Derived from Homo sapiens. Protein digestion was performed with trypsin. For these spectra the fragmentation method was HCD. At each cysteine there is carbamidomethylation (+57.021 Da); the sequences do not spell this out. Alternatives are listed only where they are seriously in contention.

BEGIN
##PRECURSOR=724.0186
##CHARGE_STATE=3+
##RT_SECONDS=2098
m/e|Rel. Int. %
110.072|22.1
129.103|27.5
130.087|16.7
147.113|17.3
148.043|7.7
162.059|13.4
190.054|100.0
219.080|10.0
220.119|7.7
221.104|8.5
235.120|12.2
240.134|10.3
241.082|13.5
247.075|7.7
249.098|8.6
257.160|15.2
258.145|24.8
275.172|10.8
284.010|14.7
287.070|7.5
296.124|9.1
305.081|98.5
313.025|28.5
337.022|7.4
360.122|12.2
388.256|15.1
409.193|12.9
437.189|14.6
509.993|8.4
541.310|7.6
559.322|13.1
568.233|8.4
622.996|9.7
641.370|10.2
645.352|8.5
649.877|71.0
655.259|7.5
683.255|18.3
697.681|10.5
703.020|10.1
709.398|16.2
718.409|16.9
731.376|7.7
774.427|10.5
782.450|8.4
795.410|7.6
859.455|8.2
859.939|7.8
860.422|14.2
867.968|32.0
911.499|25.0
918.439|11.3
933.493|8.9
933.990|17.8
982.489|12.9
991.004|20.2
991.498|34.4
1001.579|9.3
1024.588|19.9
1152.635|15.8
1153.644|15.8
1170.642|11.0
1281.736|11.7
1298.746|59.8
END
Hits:
  (ac)-M(ox)DMGNQHPSISRLQEIQK [near certain]
Mods: acetylation on the N-terminus and oxidation on M1
Elemental formula: C89H148N28O31S2
Mass error: +1.5 ppm
Share of listed intensity explained: 66%
Cleavages seen: 10 of 17
From protein: BAG family molecular chaperone regulator 5 (BAG5, Q9UL15)
Protein positions: 1-18
Species: Homo sapiens
Observed mass: 2169.034 Da
What each peak is: 147.113 -> y1; 275.172 -> y2; 388.256 -> y3; 645.352 -> y5; 1001.579 -> y8; 1298.746 -> y11; 649.877 -> y11^2; 718.409 -> y12^2; 867.968 -> y15^2; 933.493 -> y16^2; 991.004 -> y17^2; 190.054 -> b1; 305.081 -> b2; 129.103 -> y1-H2O; 130.087 -> y1-NH3; 257.160 -> y2-H2O; 258.145 -> y2-NH3; 709.398 -> y12-H2O^2; 859.455 -> y15-NH3^2; 982.489 -> y17-NH3^2; 241.082 -> b2-CH4SO; 287.070 -> b2-H2O; 162.059 -> a1; 219.080 -> DM-CO internal; 235.120 -> HP internal; 247.075 -> DM internal; 437.189 -> GNQH internal; 541.310 -> PSISR internal; 110.072 -> imm(H); 933.990 -> y16^2 13C; 991.498 -> y17^2 13C